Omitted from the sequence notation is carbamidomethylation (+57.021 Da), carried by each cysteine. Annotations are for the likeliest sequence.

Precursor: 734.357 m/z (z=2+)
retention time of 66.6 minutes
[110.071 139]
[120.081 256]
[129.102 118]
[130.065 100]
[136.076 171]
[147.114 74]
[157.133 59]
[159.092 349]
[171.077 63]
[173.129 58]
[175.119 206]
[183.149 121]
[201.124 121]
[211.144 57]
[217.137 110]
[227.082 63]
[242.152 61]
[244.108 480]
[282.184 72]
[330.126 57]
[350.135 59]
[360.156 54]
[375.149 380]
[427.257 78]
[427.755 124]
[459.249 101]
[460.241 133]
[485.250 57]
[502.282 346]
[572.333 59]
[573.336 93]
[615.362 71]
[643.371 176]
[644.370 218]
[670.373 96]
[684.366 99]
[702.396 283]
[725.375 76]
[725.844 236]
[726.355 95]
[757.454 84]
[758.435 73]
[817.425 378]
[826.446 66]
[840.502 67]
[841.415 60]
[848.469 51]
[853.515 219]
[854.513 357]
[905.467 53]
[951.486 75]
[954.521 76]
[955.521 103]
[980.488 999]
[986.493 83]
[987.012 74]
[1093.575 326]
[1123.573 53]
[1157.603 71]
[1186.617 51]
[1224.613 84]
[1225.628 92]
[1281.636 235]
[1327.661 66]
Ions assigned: 136.076 [Imm-Y] | 159.092 [Imm-W] | 173.129 [internal SI-CO] | 175.119 [y1] | 183.149 [internal IP-CO] | 201.124 [internal SI] | 211.144 [internal IP] | 244.108 [b2] | 375.149 [b3] | 485.250 [y4-NH3] | 502.282 [y4] | 615.362 [y5] | 702.396 [y6] | 725.844 [precursor-NH3(2+)] | 817.425 [y7] | 980.488 [y8] | 1093.575 [y9] | 1224.613 [y10] | 1281.636 [y11]
Candidate: WGMIYDSIPMVR
How sure: 99%
Elemental formula: C67H102N16O17S2
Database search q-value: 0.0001
Order taken from the database: P9-V11

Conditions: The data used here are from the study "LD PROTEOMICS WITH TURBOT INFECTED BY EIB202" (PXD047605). Species: Scophthalmus maximus. Experimental condition: material: liver lipid droplets; time: 48 hours post-injection; treatment: PBS injection (control). Protein digestion was performed with trypsin. Note that the data were acquired on Q Exactive HF with HCD fragmentation.